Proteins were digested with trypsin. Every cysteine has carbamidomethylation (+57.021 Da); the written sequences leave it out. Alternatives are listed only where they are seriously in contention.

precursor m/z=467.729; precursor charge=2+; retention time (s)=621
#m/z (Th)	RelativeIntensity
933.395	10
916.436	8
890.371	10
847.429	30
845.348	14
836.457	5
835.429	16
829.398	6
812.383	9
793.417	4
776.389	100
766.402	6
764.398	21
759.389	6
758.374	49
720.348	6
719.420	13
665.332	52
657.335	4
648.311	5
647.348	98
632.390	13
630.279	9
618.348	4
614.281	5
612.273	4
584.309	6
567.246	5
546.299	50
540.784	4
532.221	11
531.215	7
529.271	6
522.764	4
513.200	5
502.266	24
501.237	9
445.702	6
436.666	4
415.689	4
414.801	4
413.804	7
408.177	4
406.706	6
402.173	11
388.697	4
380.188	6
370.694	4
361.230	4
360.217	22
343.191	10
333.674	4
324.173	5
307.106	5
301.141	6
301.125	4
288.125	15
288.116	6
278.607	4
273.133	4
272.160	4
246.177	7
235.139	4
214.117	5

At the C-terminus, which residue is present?
Lysine, i.e. K.

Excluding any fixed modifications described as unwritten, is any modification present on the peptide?
Modifications to report: none.

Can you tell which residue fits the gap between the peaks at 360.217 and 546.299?
Difference 186.082, in line with tryptophan (W) (residue mass 186.079).

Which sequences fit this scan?
SAETWNVK
Assignment confidence: high
Alternative assignments: none close

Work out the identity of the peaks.
214.117 is internal NV, 246.177 is y2, 273.133 is internal WN-CO, 288.116 is b3, 301.125 is internal WN, 324.173 is y5^2, 343.191 is y3-NH3, 360.217 is y3, 380.188 is y6-NH3^2, 388.697 is y6^2, 402.173 is internal TWN, 501.237 is internal TWNV, 529.271 is y4-NH3, 531.215 is internal ETWN, 546.299 is y4, 647.348 is y5, 758.374 is y6-H2O, 776.389 is y6, 829.398 is y7-H2O, 847.429 is y7

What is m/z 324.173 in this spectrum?
m/z 324.173 is assigned as y5^2, that is, the last 5 residues (TWNVK), charge 2+.

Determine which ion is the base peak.
The peak at m/z 776.389 is assigned to y6, which represents the last 6 residues (ETWNVK), charge 1+.

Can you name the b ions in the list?
b3.